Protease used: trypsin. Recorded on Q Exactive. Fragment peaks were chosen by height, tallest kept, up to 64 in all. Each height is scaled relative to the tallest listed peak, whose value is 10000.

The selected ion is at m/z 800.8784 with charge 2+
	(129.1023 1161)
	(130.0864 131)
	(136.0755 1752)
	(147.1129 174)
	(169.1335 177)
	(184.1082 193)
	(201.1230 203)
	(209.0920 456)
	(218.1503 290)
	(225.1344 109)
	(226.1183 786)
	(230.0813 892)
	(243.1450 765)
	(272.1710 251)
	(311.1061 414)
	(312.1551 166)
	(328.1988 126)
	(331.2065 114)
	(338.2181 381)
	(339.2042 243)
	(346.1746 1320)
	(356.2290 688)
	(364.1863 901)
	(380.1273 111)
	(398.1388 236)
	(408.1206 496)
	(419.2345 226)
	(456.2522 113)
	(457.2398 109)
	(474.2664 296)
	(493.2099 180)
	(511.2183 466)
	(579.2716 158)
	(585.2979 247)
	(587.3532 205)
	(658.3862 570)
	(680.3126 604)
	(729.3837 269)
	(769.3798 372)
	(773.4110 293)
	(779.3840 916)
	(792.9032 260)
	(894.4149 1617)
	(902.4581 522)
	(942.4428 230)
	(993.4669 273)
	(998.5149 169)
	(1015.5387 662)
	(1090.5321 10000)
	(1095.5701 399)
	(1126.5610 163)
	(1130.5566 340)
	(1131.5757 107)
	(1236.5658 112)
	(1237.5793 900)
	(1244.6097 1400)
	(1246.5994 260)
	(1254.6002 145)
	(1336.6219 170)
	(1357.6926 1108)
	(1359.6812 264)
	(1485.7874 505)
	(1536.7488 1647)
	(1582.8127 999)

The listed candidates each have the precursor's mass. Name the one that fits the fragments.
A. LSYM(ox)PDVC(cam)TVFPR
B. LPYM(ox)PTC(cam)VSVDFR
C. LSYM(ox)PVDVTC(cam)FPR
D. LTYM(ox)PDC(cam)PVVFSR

Select C (LSYM(ox)PVDVTC(cam)FPR).

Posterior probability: 0.99
Assignments:
272.17 → y2 +PR
419.23 → y3 +F
579.27 → y4 +C(cam)
680.31 → y5 +T
779.38 → y6 +V
894.41 → y7 +D
993.47 → y8 +V
1090.53 → y9 +P
1237.58 → y10 +M(ox)
201.12 → b2 +LS
364.19 → b3 +Y
511.22 → b4 +M(ox)
346.17 → b3-H2O
493.21 → b4-H2O
311.11 → internal-YM(ox)
312.16 → internal-PVD
380.13 → internal-SYM(ox)-H2O
398.14 → internal-SYM(ox)
136.08 → Y immonium
Probably co-isolated: NKLNDLEDALQQAK [z=2] - y1 147.11, y2 218.15, b2 243.15, b3 356.23, y4 474.27, b5 585.30, y5 587.35, y6 658.39, y7 773.41, y8 902.46, y9 1015.54, y11 1244.61, y12 1357.69, y13 1485.79